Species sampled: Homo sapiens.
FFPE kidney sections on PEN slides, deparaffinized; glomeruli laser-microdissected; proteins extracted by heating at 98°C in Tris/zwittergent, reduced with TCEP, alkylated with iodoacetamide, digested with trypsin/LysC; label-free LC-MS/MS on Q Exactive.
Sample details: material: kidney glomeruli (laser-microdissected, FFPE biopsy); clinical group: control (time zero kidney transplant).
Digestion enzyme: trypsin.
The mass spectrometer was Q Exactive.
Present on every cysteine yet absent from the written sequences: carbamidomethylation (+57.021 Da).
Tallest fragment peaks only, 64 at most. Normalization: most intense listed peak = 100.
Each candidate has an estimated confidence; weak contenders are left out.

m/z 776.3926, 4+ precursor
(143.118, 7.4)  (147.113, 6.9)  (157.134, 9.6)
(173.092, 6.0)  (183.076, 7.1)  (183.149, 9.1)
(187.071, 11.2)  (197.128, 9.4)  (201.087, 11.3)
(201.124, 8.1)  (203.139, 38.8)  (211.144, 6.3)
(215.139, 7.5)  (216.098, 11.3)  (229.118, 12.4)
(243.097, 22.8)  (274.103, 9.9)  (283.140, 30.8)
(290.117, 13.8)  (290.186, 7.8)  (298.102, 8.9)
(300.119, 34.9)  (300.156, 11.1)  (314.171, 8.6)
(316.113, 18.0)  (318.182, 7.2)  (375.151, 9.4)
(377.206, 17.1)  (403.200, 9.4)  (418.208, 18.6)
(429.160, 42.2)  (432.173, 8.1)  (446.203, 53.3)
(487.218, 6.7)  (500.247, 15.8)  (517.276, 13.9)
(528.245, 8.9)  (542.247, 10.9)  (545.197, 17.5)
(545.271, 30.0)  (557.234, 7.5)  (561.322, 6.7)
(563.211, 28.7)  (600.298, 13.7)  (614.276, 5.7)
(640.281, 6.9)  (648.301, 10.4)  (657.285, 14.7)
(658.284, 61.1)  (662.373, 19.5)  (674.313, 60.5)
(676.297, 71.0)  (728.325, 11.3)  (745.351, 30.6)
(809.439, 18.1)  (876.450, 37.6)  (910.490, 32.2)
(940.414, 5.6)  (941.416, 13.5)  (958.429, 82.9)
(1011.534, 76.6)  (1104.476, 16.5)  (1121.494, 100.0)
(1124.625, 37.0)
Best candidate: unidentified